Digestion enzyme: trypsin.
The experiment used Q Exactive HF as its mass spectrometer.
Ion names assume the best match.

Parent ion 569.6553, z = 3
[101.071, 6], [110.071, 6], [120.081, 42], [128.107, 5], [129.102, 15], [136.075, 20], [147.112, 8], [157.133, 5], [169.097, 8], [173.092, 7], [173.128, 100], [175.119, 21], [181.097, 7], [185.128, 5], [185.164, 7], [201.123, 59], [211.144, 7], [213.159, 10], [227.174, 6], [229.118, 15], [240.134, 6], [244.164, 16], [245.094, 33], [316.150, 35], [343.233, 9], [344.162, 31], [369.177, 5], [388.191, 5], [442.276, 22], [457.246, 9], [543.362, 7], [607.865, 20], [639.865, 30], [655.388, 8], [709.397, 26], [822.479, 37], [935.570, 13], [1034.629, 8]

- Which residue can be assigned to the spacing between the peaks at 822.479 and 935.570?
  The spacing comes out at 113.091. That corresponds to leucine or isoleucine (L/I), residue mass 113.084.

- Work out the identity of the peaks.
  m/z 110.07: imm(H)
m/z 129.10: y1-18
m/z 147.11: y1
m/z 173.09: internal-TA
m/z 173.13: a2
m/z 185.16: internal-VI-28
m/z 201.12: b2
m/z 211.14: internal-IP
m/z 213.16: internal-VI
m/z 227.17: internal-IL
m/z 229.12: internal-LD
m/z 245.09: internal-PM[Oxidation]
m/z 316.15: b3
m/z 343.23: y3
m/z 344.16: internal-PM[Oxidation]V
m/z 457.25: internal-IPM[Oxidation]V
m/z 607.87: y12-64^2+
m/z 639.87: y12^2+
m/z 709.40: y7
m/z 822.48: y8
m/z 935.57: y9
m/z 1034.63: y10

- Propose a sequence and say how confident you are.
  1) SLDIPM[Oxidation]VILGTAHPVK	firm

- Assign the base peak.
  Peak m/z 173.128 -> a2: the first 2 residues (SL), charge 1+, minus CO.

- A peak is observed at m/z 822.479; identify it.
  The ion y8 gives the peak at m/z 822.479; it corresponds to the last 8 residues (LGTAHPVK), charge 1+.